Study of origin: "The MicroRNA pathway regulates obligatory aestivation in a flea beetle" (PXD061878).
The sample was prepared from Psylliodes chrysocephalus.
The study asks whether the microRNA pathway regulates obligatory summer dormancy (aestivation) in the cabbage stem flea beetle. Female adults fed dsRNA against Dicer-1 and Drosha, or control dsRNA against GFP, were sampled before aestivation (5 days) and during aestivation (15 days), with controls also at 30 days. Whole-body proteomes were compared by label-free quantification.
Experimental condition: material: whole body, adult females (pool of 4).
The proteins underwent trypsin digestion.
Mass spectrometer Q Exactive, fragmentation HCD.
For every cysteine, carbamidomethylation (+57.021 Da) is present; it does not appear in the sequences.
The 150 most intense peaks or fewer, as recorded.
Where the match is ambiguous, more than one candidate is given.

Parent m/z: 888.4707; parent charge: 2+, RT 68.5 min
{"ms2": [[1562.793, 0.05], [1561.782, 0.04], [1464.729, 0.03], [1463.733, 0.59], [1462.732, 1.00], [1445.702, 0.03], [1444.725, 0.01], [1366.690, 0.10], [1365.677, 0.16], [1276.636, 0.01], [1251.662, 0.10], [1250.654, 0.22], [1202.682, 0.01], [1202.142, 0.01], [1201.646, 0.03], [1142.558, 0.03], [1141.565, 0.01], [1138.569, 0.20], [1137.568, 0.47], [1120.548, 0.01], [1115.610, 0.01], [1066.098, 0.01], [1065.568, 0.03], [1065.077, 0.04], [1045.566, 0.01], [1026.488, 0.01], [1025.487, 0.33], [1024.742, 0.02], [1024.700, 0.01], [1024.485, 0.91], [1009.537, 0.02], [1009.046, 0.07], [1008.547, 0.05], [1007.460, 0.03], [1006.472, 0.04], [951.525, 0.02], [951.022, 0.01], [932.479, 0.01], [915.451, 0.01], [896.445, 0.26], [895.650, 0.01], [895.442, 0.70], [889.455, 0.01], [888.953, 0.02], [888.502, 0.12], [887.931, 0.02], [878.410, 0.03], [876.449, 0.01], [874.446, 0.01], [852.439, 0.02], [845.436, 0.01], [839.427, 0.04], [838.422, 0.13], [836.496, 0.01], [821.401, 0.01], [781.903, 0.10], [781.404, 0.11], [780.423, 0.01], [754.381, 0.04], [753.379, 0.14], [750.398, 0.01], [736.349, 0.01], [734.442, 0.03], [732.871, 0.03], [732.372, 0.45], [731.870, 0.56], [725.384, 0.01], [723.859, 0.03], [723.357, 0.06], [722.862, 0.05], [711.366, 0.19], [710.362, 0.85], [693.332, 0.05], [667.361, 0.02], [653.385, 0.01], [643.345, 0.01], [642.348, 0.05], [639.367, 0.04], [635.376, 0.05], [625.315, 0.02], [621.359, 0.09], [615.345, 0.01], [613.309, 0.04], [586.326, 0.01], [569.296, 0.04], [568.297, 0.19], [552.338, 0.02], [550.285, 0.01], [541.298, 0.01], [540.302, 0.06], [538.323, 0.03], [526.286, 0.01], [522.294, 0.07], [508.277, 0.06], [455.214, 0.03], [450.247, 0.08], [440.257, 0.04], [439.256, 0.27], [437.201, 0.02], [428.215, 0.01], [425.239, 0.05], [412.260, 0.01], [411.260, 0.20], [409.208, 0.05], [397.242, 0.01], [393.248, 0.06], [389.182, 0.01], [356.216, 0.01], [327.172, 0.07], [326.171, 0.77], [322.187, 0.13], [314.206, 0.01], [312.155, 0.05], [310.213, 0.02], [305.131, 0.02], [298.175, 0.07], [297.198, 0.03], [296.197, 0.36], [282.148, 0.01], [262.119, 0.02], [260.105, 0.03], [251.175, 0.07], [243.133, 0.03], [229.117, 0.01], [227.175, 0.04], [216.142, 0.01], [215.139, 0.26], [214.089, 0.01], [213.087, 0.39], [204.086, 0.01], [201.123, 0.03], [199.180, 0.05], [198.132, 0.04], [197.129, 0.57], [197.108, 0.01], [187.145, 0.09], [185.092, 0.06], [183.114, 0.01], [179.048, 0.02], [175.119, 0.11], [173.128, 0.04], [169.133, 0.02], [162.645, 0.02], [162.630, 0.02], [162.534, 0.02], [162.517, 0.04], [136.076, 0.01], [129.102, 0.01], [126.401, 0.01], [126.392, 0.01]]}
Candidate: ITVPDLIEGQPYQFR (prob. 99%)
Chemical formula: C82H126N20O24
Bond coverage: 13 of 14
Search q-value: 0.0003
Protein match: non-specific serine/threonine protein kinase (PSYICH_LOCUS4557, A0A9P0CR31)
Organism: Psylliodes chrysocephalus
Measured neutral mass: 1774.927 Da
Ion assignments: y12 (1462.732), y8 (1024.485), y5 (710.362), int PDL (326.171), y7 (895.442), y12 iso1 (1463.733), b2-H2O (197.129), y12 2+ (731.870), y9 (1137.568), y12 2+ iso1 (732.372), int PD (213.087), b3-H2O (296.197), y8 iso1 (1025.487), int PDLI (439.256), y7 iso1 (896.445), b2 (215.139), y10 (1250.654), y9 iso1 (1138.569), b4 (411.260), int PDLIE (568.297), y5 iso1 (711.366), y11 (1365.677), y2 (322.187), y6 (838.422), y13 2+ (781.404), y1 (175.119), y10 iso1 (1251.662), y11 iso1 (1366.690), y13 2+ iso1 (781.903), a2 (187.145), b6-H2O (621.359), y3 (450.247), int PDL iso1 (327.172), int TVP (298.175), y12-NH3 2+ (723.357), b5-H2O (508.277), int PD-CO (185.092), b4-H2O (393.248), int VPD (312.155), y12-H2O 2+ (722.862), int LI-CO (199.180), int VPDL (425.239), y5-NH3 (693.332), y4 (613.309), int PDLIE iso1 (569.296), b6 (639.367), b2-H2O iso1 (198.132), y6 iso1 (839.427), y8-H2O (1006.472), int TV-CO (173.128), int LI (227.175), int PDLI iso1 (440.257), int TV (201.123), int IE (243.133), b3-H2O iso1 (297.198), y7-NH3 (878.410), y12 2+ iso2 (732.871), b7-H2O (734.442), y8-NH3 (1007.460), y12 iso2 (1464.729), y12-NH3 (1445.702), y12-NH3 2+ iso1 (723.859), int PDLIEG (625.315), int DL (229.117), y8 iso2 (1026.488), int QPY (389.182), b5 (526.286), int PD iso1 (214.089), int LIE (356.216), b4 iso1 (412.260), y6-NH3 (821.401), y12-H2O (1444.725), b2 iso1 (216.142), int TV-H2O (183.114), b3 (314.206), int IEGQ (428.215), immonium Y (136.076), y9-NH3 (1120.548)